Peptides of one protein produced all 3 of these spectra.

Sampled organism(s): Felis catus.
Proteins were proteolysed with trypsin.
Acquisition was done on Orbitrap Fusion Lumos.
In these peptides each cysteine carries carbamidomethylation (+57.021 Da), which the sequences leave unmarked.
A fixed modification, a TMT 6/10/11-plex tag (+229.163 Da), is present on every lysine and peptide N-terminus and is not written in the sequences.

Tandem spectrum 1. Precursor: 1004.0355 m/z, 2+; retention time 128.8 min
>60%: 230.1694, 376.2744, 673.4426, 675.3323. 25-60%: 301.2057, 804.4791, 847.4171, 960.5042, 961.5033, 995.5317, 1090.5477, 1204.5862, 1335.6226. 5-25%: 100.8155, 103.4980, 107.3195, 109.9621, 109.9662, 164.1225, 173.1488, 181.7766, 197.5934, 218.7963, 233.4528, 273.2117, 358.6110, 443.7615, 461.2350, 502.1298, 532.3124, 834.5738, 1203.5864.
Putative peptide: ACVDTALENMPSLK, probability 99%
Identified fragments: 230.1694 tag ion, 673.4426 y4, 675.3323 b4, 376.2744 y1, 847.4171 b6, 301.2057 b1, 804.4791 y5, 995.5317 parent-17^2+, 961.5033 b7 isotope, 960.5042 b7, 1203.5864 b9, 461.2350 b2, 532.3124 a3, 273.2117 a1

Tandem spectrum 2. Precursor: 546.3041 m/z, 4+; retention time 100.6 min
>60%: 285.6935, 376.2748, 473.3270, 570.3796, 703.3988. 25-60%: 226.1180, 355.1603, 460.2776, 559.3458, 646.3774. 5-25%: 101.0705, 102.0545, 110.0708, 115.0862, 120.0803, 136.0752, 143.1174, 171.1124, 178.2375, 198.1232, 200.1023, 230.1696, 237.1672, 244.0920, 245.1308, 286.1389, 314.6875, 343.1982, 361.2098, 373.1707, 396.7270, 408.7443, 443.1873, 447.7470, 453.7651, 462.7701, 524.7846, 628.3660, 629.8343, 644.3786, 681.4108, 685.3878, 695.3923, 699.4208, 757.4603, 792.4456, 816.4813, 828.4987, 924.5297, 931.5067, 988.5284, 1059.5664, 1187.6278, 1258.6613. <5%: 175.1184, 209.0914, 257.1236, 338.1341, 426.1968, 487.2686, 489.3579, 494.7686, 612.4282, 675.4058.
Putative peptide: MVVSGLDGAQAPQEPPK, probability 99%
Identified fragments: 570.3796 y3, 703.3988 b5, 473.3270 y2, 376.2748 y1, 285.6935 y3^2+, 355.1603 internal PQE, 460.2776 b2, 559.3458 b3, 226.1180 internal PQ, 646.3774 b4, 230.1696 tag ion, 924.5297 y6, 237.1672 y2^2+, 361.2098 b1, 816.4813 b6, 685.3878 b5-18, 1059.5664 b9, 681.4108 y4-18, 462.7701 y6^2+, 699.4208 y4, 988.5284 b8, 931.5067 b7, 101.0705 imm(Q), 1187.6278 b10, 1258.6613 b11, 171.1124 internal GL, 102.0545 imm(E), 373.1707 internal SGLD, 343.1982 internal VVSG, 244.0920 internal DGA, 453.7651 y6-18^2+, 143.1174 internal GL-28, 198.1232 internal PQ-28, 628.3660 b4-18, 200.1023 internal AQ, 286.1389 internal GLD, 426.1968 internal APQE, 675.4058 a5, 257.1236 internal GAQ

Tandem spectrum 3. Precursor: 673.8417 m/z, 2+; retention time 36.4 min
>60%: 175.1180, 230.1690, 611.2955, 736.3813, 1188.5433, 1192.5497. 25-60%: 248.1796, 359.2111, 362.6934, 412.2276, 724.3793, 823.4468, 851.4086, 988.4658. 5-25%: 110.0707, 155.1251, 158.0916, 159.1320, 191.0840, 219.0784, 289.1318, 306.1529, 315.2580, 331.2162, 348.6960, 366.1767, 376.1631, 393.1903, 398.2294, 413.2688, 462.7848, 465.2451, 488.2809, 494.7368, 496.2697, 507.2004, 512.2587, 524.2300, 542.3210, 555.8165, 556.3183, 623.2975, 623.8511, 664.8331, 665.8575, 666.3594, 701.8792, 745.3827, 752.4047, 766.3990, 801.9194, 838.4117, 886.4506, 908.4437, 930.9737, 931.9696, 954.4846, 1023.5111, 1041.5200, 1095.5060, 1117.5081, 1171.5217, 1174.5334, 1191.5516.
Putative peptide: EHDLVMSMR, probability 99%
Identified fragments: 611.2955 b3, 736.3813 y6, 175.1180 y1, 230.1690 tag ion, 988.4658 y8, 724.3793 b4, 823.4468 b5, 362.6934 b4^2+, 359.2111 b1, 851.4086 y7, 412.2276 b5^2+, 331.2162 a1, 954.4846 b6, 158.0916 y1-17, 524.2300 y4, 623.2975 y5, 664.8331 parent-18^2+, 1023.5111 b7-18, 496.2697 b2, 512.2587 b7-18^2+, 1041.5200 b7, 110.0707 imm(H), 376.1631 y3-17, 494.7368 y8^2+, 393.1903 y3, 465.2451 internal HDLV, 219.0784 internal MS, 289.1318 y2-17, 507.2004 y4-17, 191.0840 internal MS-28, 366.1767 internal HDL

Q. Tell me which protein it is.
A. Fatty acid synthase (FASN, A0ABI7YDG3).